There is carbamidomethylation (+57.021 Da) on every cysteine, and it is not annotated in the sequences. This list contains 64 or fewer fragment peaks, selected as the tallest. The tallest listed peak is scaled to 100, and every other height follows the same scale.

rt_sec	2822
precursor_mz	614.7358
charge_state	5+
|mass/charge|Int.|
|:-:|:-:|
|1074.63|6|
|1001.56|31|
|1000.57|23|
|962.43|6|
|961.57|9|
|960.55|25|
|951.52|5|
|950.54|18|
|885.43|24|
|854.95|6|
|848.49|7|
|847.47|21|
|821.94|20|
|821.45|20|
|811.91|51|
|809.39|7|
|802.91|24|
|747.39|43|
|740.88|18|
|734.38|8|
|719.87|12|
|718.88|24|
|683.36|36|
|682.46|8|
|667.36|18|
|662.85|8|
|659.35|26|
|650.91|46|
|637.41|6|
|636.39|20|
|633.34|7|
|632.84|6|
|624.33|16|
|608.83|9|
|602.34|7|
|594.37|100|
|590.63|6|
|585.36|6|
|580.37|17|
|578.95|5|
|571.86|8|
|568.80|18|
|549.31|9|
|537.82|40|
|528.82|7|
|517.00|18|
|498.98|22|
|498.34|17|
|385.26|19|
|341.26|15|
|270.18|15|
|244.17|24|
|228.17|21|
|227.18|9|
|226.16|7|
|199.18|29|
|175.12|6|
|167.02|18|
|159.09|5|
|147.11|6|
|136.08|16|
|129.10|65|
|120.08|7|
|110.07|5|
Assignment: VKIPLDHGTLLIM(+15.99)EGATQADWQHRVPK - 0.99
Mods: oxidation on M13
Calculated mass: 3068.6230 Da
Precursor error: +6.4 ppm
Matched intensity: 59%
From protein: Alpha-ketoglutarate-dependent dioxygenase alkB homolog 3 (ALKBH3, Q96Q83)
Residues: 235-261
Order not fixed by the main ion series: V1-K2, P4-L10, A19-D20, W21-Q22, H23-V25
Fragment assignments:
m/z 594.37: b11++
m/z 129.10: y1-H2O+
m/z 811.91: y14++
m/z 650.91: b12++
m/z 747.39: y13++
m/z 537.82: b10++
m/z 683.36: y11++
m/z 199.18: int LL-CO
m/z 802.91: y14-H2O++
m/z 885.43: y15++
m/z 244.17: y2+
m/z 718.88: y12++
m/z 228.17: b2+
m/z 636.39: y5+
m/z 568.80: y9++
m/z 950.54: y7+
m/z 624.33: y10-NH3++
m/z 341.26: b3+
m/z 227.18: int LL
m/z 633.34: y10++ 13C
m/z 528.82: b10-H2O++
m/z 226.16: y2-H2O+
m/z 147.11: y1+
m/z 632.84: y10++
m/z 1074.63: b10+
m/z 590.63: y15+++
m/z 585.36: b11-H2O++
m/z 110.07: H immonium
m/z 159.09: W immonium

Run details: This sample is of Homo sapiens origin. Peptides were generated by digestion with trypsin. Fragmentation technique: HCD.